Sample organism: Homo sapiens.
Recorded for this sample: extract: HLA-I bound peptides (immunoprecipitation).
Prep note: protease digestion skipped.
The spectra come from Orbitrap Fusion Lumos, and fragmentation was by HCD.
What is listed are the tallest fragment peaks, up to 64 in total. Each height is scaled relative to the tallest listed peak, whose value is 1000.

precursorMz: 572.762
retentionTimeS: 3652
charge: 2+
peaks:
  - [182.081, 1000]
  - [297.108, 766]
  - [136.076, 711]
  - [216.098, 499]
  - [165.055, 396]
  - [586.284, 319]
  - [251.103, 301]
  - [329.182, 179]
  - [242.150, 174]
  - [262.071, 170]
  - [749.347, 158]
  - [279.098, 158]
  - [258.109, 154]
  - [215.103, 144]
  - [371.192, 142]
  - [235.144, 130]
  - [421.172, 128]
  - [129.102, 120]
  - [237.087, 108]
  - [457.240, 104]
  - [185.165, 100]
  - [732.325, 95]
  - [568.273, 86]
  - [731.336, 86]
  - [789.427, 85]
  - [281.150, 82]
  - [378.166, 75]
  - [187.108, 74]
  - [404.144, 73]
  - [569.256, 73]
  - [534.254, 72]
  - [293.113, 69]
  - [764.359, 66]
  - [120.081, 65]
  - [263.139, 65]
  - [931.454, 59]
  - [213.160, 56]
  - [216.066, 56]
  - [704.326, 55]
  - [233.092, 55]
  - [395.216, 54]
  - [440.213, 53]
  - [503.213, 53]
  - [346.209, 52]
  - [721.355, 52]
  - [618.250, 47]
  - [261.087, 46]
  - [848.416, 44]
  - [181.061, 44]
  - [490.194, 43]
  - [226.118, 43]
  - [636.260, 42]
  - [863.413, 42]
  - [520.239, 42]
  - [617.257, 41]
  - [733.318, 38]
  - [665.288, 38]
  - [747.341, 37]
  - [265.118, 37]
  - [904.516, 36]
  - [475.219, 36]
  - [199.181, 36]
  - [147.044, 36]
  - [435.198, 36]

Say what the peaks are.
182.081: y1, 297.108: y2, 136.076: imm Y, 216.098: b2, 586.284: b5, 329.182: b3, 242.150: int(QI), 749.347: b6, 279.098: y2-H2O, 258.109: int(QE), 215.103: int(VD), 371.192: int(IQE), 235.144: int(YV-CO), 421.172: int(QEY), 457.240: b4, 732.325: b6-NH3, 568.273: b5-H2O, 731.336: b6-H2O, 378.166: y3-H2O, 187.108: int(VD-CO), 569.256: b5-NH3, 534.254: int(IQEY), 293.113: int(EY), 263.139: int(YV), 440.213: b4-NH3, 721.355: a6, 848.416: b7, 520.239: int(QEYV), 265.118: int(EY-CO)

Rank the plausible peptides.
#1 SQIQEYVDY: 99%

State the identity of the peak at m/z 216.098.
m/z 216.098 is labelled b2, which refers to the first 2 residues (SQ), charge 1+.

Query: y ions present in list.
y1 and y2.